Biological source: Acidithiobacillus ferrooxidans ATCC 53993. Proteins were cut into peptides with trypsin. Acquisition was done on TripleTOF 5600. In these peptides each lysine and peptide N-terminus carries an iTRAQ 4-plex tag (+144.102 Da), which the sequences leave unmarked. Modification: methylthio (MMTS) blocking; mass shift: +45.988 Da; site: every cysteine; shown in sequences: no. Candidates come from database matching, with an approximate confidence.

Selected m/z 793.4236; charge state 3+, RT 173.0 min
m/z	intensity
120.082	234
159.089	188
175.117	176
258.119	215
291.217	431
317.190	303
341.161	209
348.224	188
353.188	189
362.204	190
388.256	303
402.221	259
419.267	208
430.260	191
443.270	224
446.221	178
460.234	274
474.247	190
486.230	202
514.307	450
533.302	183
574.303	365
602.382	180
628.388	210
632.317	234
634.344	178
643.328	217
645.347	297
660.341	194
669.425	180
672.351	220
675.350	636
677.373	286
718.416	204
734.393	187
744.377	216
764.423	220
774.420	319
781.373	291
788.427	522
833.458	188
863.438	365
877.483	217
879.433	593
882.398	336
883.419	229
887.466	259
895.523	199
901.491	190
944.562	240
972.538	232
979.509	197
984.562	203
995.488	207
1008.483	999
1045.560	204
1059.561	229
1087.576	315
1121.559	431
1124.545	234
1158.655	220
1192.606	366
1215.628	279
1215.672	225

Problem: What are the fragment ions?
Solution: y(1) = 175.117; y(3) = 317.190; y(6) = 574.303; y(7) = 675.350; y(8) = 788.427; y(10) = 972.538; y(11) = 1087.576; b(3) = 443.270; b(4) = 514.307; b(5) = 677.373; b(7) = 879.433; b(8) = 1008.483; b(9) = 1121.559; b(10) = 1192.606; y(5)-NH3 = 486.230; b(5)-NH3 = 660.341

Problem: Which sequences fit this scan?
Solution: QGLAYSDEIAVDALLTAADAAR
How sure: 99%
Runners-up: none found

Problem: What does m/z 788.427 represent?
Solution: Assignment for m/z 788.427: y(8), i.e. the last 8 residues (LTAADAAR), charge 1+.

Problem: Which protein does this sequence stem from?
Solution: Metalloprotease TldD (DN052_09525, A0A2W1KG02), residues 79 to 100.

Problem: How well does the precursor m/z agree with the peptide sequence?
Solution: The theoretical value, m/z 793.4155, yields a relative error of +10.2 ppm.